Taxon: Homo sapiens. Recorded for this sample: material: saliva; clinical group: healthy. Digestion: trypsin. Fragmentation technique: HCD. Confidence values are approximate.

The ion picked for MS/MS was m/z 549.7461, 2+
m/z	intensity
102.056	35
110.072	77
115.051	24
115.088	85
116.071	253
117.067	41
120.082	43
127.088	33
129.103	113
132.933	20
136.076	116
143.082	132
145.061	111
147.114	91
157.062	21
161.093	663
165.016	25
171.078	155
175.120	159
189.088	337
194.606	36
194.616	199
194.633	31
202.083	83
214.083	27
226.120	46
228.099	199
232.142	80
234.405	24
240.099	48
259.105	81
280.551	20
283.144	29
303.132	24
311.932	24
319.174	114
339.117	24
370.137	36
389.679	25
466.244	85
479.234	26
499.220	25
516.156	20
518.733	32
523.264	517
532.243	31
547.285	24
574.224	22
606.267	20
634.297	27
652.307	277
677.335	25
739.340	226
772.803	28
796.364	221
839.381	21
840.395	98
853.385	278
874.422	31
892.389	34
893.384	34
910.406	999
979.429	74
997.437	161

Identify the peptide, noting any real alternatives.
TSGGGSQ(+0.98)GFSGR
Match confidence: firm
Other candidates: n/a

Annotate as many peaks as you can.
{"115.051": "internal-GG", "117.067": "internal-SG-CO", "120.082": "imm. F", "145.061": "internal-SG", "161.093": "a2", "171.078": "b2-H2O", "175.120": "y1", "189.088": "b2", "202.083": "internal-SGG", "228.099": "b3-H2O", "232.142": "y2", "259.105": "internal-SGGG", "303.132": "b4", "319.174": "y3", "389.679": "y8-H2O++", "466.244": "y4", "499.220": "y11++", "523.264": "y5", "634.297": "y6-H2O", "652.307": "y6", "739.340": "y7", "796.364": "y8", "853.385": "y9", "892.389": "y10-H2O", "893.384": "y10-NH3", "910.406": "y10", "979.429": "y11-H2O", "997.437": "y11"}

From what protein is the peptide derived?
Keratin, type II cytoskeletal 3 (KRT3, P12035), residues 8 to 19.

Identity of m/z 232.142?
m/z 232.142 is y2: the last 2 residues (GR), charge 1+.